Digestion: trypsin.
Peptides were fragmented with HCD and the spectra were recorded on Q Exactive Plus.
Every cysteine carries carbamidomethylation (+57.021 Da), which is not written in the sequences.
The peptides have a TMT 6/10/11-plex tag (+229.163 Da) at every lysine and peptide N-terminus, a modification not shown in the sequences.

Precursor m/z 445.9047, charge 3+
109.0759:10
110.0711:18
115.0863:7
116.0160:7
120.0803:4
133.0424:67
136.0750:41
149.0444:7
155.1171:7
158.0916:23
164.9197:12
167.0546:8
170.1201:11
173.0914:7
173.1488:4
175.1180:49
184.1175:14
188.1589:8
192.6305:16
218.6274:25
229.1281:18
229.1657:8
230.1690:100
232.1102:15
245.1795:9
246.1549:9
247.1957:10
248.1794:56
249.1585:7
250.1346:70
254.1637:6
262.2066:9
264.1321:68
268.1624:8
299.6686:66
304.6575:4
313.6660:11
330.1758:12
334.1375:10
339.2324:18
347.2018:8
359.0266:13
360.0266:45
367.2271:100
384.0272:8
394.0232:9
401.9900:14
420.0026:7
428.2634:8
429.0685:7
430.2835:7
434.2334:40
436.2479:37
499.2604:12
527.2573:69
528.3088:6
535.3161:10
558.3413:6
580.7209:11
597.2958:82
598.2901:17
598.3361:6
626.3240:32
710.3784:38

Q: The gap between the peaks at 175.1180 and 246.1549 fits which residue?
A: The gap comes to 71.0369. The residue that fits is alanine (A), residue mass 71.0371.

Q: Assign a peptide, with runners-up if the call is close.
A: HCVIYSTAR
ID confidence: 0.99

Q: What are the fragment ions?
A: 110.0711 immonium H | 133.0424 immonium C(cam) | 136.0750 immonium Y | 158.0916 y1-NH3 | 173.0914 internal TA | 175.1180 y1 | 184.1175 b1(2+) | 229.1281 y2-NH3 | 230.1690 intact tag | 246.1549 y2 | 264.1321 b2(2+) | 304.6575 b3-H2O(2+) | 313.6660 b3(2+) | 330.1758 y3-NH3 | 339.2324 a1 | 347.2018 y3 | 367.2271 b1 | 434.2334 y4 | 499.2604 a2 | 527.2573 b2 | 597.2958 y5 | 598.3361 a3 | 626.3240 b3 | 710.3784 y6

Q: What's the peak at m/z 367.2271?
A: The ion observed at m/z 367.2271 is b1. It represents the first residue (H), charge 1+.